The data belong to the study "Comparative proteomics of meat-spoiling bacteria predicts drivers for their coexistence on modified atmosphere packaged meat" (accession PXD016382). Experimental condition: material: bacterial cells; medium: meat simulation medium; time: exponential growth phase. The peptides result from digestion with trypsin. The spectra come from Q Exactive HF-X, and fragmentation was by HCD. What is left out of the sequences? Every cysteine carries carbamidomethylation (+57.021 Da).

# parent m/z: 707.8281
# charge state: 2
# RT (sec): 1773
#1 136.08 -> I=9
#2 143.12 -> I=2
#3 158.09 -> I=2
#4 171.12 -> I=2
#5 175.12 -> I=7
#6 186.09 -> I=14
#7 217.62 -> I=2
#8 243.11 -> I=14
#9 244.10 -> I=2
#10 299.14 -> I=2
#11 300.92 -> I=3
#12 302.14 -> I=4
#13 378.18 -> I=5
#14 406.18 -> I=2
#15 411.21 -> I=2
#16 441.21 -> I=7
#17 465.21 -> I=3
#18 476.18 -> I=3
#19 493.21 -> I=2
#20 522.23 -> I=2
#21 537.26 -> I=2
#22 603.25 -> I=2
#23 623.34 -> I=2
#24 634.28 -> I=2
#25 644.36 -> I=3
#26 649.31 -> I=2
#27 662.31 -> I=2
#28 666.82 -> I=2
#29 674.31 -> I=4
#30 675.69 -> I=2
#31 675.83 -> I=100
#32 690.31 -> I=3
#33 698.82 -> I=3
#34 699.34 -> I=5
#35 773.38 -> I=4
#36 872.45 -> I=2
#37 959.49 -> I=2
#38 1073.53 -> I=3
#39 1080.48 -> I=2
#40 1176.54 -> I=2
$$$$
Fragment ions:
- 175.12: y1 +R
- 623.34: y4 +RYE
- 441.21: y6^2 +EE
- 171.12: b2 +GL
- 158.09: y1-NH3
- 1080.48: y8-NH3
- 143.12: a2
- 698.82: parent-H2O^2
- 136.08: immonium Y
Sequence: GLM(ox)TDEERYER
Posterior probability: 0.90
Intensity explained: 15%; Protein: DNA-directed RNA polymerase subunit beta' (rpoC, P77839); Residues: 690-700; Taxon: Brochothrix thermosphacta; Neutral mass: 1413.642 Da; Order not shown by the fragments: G1-L2, M3-D5, R8-E10